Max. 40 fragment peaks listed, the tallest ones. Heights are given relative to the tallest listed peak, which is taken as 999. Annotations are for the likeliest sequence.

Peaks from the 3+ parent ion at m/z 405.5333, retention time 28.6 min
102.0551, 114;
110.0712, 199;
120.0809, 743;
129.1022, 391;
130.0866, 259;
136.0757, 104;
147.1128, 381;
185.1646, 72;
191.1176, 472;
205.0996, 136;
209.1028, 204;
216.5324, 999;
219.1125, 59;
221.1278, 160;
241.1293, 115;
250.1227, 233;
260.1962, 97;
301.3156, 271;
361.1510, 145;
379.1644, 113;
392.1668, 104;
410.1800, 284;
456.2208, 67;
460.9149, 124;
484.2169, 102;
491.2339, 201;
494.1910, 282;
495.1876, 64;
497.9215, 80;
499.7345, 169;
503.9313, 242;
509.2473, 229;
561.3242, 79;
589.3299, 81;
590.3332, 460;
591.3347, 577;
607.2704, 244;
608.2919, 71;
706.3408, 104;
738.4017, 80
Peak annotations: [(147.1128, "y1"), (250.1227, "y2"), (379.1644, "y3"), (494.1910, "y4"), (607.2704, "y5"), (706.3408, "y6"), (209.1028, "b2"), (410.1800, "b4"), (509.2473, "b5"), (129.1022, "y1-H2O"), (130.0866, "y1-NH3"), (361.1510, "y3-H2O"), (392.1668, "b4-H2O"), (491.2339, "b5-H2O"), (102.0551, "Imm-E"), (110.0712, "Imm-H")]
Top hit: AHNSVVIDECK [firm, 99%]
Modifications: none
Elemental formula: C50H83N15O18S
Calculated mass: 1213.5761 Da
Explained intensity: 39%
Observed mass: 1213.578 Da
Cleavage: one end was not made by the enzyme
Residues the ladder does not order: A1-H2, N3-S4

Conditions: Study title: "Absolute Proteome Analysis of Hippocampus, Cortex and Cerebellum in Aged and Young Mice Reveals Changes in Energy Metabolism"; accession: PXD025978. organism=Mus musculus. Digestion of the proteins employed trypsin. Spectra were recorded on Q Exactive HF using HCD fragmentation.